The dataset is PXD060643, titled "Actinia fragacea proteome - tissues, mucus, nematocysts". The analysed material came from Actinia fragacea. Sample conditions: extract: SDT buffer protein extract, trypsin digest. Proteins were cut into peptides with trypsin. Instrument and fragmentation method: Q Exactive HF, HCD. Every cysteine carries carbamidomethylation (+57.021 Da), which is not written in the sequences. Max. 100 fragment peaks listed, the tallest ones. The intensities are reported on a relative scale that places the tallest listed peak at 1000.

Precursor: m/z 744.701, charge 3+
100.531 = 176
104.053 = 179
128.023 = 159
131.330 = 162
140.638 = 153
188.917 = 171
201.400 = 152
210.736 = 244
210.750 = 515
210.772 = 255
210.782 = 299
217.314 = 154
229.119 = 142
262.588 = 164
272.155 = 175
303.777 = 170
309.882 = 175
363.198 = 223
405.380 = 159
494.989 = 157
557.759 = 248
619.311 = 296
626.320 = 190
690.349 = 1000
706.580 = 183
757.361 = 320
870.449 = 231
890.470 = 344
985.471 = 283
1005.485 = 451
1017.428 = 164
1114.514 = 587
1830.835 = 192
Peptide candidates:
1) RPSVDAMLDELDSIAQQSTR (confidence 99%)
Chemical formula: C91H154N28O35S
Protein: Paxillin-like isoform X1 (LOC116305734, A0A6P8J055)
Neutral mass: 2231.081 Da
Order not fixed by the main ion series: R1-A6, S13-I14, S18-R20
Annotation:
  690.349 y6
  1114.514 b10
  1005.485 y9
  890.470 y8
  757.361 b7
  619.311 y5
  985.471 b9
  557.759 b10++
  870.449 b8
  363.198 y3
  626.320 b6
  104.053 Imm-M